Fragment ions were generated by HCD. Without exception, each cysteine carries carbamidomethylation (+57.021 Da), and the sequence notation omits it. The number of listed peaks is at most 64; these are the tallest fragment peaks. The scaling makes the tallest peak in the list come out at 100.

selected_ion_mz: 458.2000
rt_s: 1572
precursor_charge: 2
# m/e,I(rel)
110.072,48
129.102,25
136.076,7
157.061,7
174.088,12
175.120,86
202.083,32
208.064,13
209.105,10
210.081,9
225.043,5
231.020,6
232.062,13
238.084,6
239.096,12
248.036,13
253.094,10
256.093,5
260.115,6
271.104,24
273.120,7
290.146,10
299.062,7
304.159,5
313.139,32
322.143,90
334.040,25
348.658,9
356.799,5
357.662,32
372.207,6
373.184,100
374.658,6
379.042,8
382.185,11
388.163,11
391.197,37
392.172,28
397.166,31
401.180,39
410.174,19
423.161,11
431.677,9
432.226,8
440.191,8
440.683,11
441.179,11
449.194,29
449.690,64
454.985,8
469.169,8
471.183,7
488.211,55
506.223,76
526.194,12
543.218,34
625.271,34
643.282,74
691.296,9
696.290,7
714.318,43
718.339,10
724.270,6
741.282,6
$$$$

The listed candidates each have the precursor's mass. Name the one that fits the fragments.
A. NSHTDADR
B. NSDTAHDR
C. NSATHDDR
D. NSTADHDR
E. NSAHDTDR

Answer: E, NSAHDTDR. Matched b and y fragment ions: 8 for A, 7 for B, 10 for C, 7 for D and 12 for E.

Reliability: 99%
Peak annotations:
mz,ion
110.072,immonium H
174.088,a2
175.120,y1
202.083,b2
209.105,int. AH
253.094,int. HD
256.093,b3-NH3
273.120,b3
290.146,y2
313.139,y5-H2O²⁺
322.143,y5²⁺
348.658,y6-H2O²⁺
357.662,y6²⁺
373.184,y3-H2O
391.197,y3
392.172,b4-H2O
401.180,y7²⁺
449.194,prec-H2O²⁺
449.690,prec-NH3²⁺
469.169,int. HDTD
488.211,y4-H2O
506.223,y4
625.271,y5-H2O
643.282,y5
714.318,y6
741.282,b7